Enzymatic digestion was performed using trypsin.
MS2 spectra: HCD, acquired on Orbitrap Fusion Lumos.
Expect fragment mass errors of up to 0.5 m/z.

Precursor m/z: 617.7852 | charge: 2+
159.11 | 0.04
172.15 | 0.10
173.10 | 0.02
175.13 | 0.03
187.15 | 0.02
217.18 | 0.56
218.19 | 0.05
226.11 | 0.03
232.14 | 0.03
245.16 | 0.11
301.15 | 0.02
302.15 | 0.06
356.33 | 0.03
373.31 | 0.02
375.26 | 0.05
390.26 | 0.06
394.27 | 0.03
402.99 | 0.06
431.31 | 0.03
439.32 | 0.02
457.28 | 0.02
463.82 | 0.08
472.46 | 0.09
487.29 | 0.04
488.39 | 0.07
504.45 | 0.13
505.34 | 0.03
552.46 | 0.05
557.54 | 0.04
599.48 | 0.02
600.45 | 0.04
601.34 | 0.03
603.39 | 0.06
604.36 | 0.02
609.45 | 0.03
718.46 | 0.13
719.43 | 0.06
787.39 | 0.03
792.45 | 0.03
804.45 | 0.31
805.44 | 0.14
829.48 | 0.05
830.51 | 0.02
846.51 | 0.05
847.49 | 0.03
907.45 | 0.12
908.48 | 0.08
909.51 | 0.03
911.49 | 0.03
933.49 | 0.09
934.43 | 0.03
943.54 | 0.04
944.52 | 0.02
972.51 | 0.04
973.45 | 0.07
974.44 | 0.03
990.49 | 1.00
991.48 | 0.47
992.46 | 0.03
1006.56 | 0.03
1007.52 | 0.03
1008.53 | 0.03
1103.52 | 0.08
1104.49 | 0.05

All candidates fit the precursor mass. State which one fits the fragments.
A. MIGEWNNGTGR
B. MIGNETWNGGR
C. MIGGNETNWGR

A. Matched ions (b and y): 13 for A, 9 for B and 8 for C.

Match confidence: confident
Assigned peaks: 990.49 y_9, 217.18 a_2, 991.48 y_9+i, 804.45 y_7, 805.44 y_7+i, 504.45 y_5, 245.16 b_2, 933.49 y_8, 1103.52 y_10, 973.45 y_9-17, 302.15 b_3, 390.26 y_4, 1104.49 y_10+i, 159.11 Imm-W, 972.51 y_9-18, 787.39 y_7-17, 175.13 y_1, 934.43 y_8+i, 505.34 y_5+i, 974.44 y_9-17+i, 232.14 y_2, 431.31 b_4, 373.31 y_4-17